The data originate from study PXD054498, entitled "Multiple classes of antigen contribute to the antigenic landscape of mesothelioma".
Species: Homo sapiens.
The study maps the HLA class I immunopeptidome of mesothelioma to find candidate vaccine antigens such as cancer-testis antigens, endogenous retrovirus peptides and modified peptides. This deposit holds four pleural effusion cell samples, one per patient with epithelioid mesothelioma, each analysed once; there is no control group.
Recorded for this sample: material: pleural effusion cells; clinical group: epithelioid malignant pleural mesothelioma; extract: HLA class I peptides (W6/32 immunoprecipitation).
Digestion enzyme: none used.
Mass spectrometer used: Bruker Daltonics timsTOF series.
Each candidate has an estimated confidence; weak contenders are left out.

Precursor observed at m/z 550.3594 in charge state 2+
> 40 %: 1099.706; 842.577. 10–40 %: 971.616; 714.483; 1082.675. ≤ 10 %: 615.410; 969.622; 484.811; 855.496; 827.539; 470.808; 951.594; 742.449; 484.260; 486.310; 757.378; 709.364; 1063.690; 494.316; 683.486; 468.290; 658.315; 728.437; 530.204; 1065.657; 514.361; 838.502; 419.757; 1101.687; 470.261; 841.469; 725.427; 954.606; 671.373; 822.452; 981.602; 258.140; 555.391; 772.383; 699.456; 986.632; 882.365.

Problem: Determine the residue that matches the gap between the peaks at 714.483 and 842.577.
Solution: The residue matching the gap of 128.094 is lysine (K), residue mass 128.095.

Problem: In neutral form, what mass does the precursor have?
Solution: Subtract 1.00728 from the m/z and multiply the result by 2: 1098.704 Da.

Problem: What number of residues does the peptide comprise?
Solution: It has 9 residues.

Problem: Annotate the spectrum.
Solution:
* 258.140 = b2
* 419.757 = b7-NH3++
* 484.811 = b8++
* 486.310 = y8++
* 514.361 = y4
* 615.410 = y5
* 714.483 = y6
* 725.427 = b6-NH3
* 742.449 = b6
* 838.502 = b7-NH3
* 842.577 = y7
* 951.594 = b8-NH3
* 954.606 = y8-NH3
* 971.616 = y8
* 1099.706 = precursor

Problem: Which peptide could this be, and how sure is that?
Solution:
1. KEKVTRIIL (confidence 98%)

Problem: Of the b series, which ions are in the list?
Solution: b2, b6 and b8.

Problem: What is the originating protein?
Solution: V-type proton ATPase subunit H (ATP6V1H, Q9UI12), residues 278 to 286.

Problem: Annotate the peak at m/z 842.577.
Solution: m/z: 842.577 | Ion: y7 | Description: the last 7 residues (KVTRIIL), charge 1+